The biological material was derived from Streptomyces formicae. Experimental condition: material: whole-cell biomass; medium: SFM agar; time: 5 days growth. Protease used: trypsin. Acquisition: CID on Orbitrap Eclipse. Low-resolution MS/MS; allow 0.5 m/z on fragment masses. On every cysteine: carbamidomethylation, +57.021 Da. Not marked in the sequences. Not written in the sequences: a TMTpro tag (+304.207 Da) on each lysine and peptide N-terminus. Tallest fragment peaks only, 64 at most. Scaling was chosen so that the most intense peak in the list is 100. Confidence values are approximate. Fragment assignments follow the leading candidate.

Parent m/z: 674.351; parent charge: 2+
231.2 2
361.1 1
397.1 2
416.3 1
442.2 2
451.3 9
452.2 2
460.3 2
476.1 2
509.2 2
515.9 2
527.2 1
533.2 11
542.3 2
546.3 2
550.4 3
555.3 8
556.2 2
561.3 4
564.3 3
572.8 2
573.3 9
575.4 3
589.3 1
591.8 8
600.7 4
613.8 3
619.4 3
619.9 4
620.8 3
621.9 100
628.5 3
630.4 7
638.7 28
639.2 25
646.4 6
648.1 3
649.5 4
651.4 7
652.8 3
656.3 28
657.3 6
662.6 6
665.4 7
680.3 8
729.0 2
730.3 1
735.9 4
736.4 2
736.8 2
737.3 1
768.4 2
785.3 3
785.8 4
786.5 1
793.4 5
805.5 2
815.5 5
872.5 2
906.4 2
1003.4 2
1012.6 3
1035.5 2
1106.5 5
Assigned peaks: 476.1 -> y4, 533.2 -> y5 +G, 793.4 -> y7 +PY, 442.2 -> b1 +H, 555.3 -> b2 +L, 815.5 -> b4 +PY, 665.4 -> p-H2O^2, 556.2 -> b2 isotope
Hits:
- HLPYGDDAR 0.90
PTMs: only the fixed ones
Molecular formula: C53[13C]7H91N15[15N]2O18
Matched intensity: 11%
Bonds covered: 4 of 8
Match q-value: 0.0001
Source protein: Putative transmembrane protein (KY5_4049, A0A291QC49)
Species: Streptomyces formicae